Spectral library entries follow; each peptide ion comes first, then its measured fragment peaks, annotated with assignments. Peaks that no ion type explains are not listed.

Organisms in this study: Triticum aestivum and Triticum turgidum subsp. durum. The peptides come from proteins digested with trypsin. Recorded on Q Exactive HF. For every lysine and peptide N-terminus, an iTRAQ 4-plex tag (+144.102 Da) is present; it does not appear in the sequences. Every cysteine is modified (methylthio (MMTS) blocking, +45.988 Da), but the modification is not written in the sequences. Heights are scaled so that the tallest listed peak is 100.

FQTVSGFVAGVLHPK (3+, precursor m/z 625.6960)
101.071 / 4 [imm. Q],
110.071 / 19 [imm. H],
120.081 / 25 [imm. F],
145.109 / 16 [whole tag],
201.123 / 3 [TV internal],
263.167 / 5 [y3 2+],
291.214 / 22 [y1],
292.179 / 3 [b1],
370.256 / 3 [y2-H2O],
388.267 / 100 [y2],
420.237 / 4 [b2],
503.271 / 6 [b3-H2O],
521.282 / 5 [b3],
525.323 / 9 [y3],
592.357 / 3 [a4],
602.346 / 5 [b4-H2O],
620.351 / 12 [b4],
638.408 / 6 [y4],
707.380 / 5 [b5],
746.393 / 14 [b6-H2O],
764.402 / 19 [b6],
794.499 / 7 [y6],
865.537 / 14 [y7],
883.472 / 12 [a7],
911.470 / 26 [b7],
1010.541 / 6 [b8],
1081.574 / 5 [b9],
1138.589 / 9 [b10],
1875.061 / 17 [parent]
Reliability: 99%

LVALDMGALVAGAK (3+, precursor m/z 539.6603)
104.053 / 12 [imm. M],
145.110 / 24 [whole tag],
291.215 / 36 [y1],
357.262 / 9 [b2],
362.252 / 19 [y2],
419.274 / 69 [y3],
428.297 / 26 [b3],
490.310 / 93 [y4],
541.382 / 19 [b4],
589.379 / 30 [y5],
656.410 / 91 [b5],
787.447 / 13 [b6],
844.472 / 86 [b7],
915.506 / 100 [b8]
Reliability: 99%

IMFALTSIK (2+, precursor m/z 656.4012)
104.052 / 4 [imm. M],
120.081 / 8 [imm. F],
145.109 / 100 [whole tag],
173.129 / 6 [SI-CO internal],
185.129 / 5 [AL internal],
201.123 / 4 [SI internal],
230.199 / 27 [a1],
258.193 / 40 [b1],
279.117 / 4 [MF internal],
291.214 / 83 [y1],
350.151 / 11 [MFA internal],
389.233 / 22 [b2],
404.298 / 30 [y2],
491.330 / 41 [y3],
508.307 / 20 [a3],
536.301 / 45 [b3],
592.378 / 58 [y4],
607.338 / 51 [b4],
705.460 / 45 [y5],
720.419 / 16 [b5],
776.496 / 48 [y6],
803.459 / 11 [b6-H2O],
923.565 / 52 [y7],
1054.606 / 79 [y8]
Reliability: 99%